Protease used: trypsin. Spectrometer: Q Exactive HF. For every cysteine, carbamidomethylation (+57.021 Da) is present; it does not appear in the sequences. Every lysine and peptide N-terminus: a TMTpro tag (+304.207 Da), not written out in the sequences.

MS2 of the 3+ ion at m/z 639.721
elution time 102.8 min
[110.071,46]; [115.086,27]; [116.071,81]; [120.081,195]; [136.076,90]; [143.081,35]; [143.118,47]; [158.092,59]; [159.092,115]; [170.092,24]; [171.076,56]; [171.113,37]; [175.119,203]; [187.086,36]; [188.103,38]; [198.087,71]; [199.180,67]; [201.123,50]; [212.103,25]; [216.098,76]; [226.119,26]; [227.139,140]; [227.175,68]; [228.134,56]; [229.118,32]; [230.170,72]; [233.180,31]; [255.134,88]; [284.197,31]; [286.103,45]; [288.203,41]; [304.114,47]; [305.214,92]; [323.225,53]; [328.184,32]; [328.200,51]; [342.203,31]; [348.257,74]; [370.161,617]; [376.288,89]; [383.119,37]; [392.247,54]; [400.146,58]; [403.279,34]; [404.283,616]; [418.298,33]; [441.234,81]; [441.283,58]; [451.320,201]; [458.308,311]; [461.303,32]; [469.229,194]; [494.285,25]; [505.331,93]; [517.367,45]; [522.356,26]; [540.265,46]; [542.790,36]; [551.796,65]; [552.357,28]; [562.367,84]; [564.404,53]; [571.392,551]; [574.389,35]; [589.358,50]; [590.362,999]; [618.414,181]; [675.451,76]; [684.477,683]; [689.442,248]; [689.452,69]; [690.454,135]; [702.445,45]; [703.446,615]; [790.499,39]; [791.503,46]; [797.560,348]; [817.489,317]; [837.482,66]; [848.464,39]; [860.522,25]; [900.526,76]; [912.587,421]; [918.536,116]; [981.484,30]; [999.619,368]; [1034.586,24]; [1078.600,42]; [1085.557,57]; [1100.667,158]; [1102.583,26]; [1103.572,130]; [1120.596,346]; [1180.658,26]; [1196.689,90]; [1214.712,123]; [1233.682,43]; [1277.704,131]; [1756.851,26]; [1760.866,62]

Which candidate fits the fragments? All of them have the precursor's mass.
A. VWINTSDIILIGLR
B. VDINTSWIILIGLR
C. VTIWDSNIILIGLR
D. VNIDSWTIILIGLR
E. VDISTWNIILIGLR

Result: A, VWINTSDIILIGLR.

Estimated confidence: very strong
What each peak is:
590.362  b2
684.477  y6
404.283  b1
703.446  b3
571.392  y5
912.587  y8
999.619  y9
797.560  y7
1120.596  b7
817.489  b4
458.308  y4
175.119  y1
1100.667  y10
1103.572  b7-NH3
1214.712  y11
918.536  b5
159.092  imm W
305.214  cleaved tag
1196.689  y11-H2O
376.288  a1
562.367  a2
216.098  internal NT
675.451  a3
900.526  b5-H2O
198.087  internal NT-H2O
227.175  internal II
199.180  internal II-CO
158.092  y1-NH3
441.283  y4-NH3
228.134  internal IN
328.200  y3-NH3
201.123  internal DI-CO
143.118  internal IG-CO
304.114  internal TSD
286.103  internal TSD-H2O
1233.682  b8
288.203  y2
188.103  internal NT-CO
171.113  internal IG
229.118  internal DI
284.197  internal LIG
342.203  internal DII
1102.583  b7-H2O